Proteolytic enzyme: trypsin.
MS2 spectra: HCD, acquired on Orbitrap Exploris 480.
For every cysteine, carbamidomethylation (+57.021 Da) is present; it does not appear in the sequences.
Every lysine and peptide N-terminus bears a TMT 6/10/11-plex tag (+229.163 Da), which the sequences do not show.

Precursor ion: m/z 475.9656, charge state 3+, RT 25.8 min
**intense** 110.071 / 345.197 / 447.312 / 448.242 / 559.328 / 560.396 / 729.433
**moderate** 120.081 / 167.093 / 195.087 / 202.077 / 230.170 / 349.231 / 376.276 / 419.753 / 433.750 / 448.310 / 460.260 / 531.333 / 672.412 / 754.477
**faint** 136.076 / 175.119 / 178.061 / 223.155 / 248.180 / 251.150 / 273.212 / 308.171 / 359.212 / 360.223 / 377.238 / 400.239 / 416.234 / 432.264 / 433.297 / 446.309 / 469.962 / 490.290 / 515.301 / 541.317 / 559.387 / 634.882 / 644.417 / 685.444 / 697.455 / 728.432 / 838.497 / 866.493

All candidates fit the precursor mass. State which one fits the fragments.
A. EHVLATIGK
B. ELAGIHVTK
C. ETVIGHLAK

Choose C, ETVIGHLAK. How many b and y ions does each candidate match? 3 for A, 2 for B and 14 for C.

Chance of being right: 0.99
Peak annotations:
| m/z | ion |
|---|---|
| 376.28 | y1 +K |
| 447.31 | y2 +A |
| 560.40 | y3 +L |
| 697.46 | y4 +H |
| 349.23 | y4²⁺ |
| 754.48 | y5 +G |
| 359.21 | b1 +E |
| 460.26 | b2 +T |
| 559.33 | b3 +V |
| 672.41 | b4 +I |
| 729.43 | b5 +G |
| 866.49 | b6 +H |
| 433.75 | b6²⁺ |
| 490.29 | b7²⁺ +L |
| 541.32 | b3-H2O |
| 432.26 | a2 |
| 531.33 | a3 |
| 644.42 | a4 |
| 838.50 | a6 |
| 469.96 | prec-H2O³⁺ |
| 167.09 | GH-CO internal |
| 195.09 | GH internal |
| 223.16 | HL-CO internal |
| 251.15 | HL internal |
| 308.17 | IGH internal |
| 110.07 | immonium H |
| 230.17 | cleaved tag |